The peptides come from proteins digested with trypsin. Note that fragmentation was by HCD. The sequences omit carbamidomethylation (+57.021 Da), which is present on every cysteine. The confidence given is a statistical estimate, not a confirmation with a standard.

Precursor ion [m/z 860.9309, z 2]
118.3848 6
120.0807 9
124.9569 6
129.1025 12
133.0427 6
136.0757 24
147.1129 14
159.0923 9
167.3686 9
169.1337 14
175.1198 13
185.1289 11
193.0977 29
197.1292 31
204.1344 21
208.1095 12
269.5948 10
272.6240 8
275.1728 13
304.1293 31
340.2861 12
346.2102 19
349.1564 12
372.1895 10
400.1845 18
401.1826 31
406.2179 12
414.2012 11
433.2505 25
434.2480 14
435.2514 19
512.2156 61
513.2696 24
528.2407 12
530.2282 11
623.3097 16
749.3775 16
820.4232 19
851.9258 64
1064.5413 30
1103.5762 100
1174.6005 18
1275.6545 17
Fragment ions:
147.1129: y1 +K
204.1344: y2 +G
275.1728: y3 +A
346.2102: y4 +A
749.3775: y9
820.4232: y10 +A
1103.5762: y13 +PSV
1174.6005: y14 +A
1275.6545: y15 +T
129.1025: y1-18
208.1095: b2-18
530.2282: b5-17
851.9258: p-18^2
136.0757: imm. Y
Proposed peptide: QPGYTAPSVASSSAAAAGK
Probability correct: 99%
Mods: none | Calculated monoisotopic mass: 1719.8428 Da | Share of listed intensity explained: 42% | Precursor neutral mass: 1719.847 Da | Order not shown by the fragments: Q1-Y4, P7-V9, S11-A15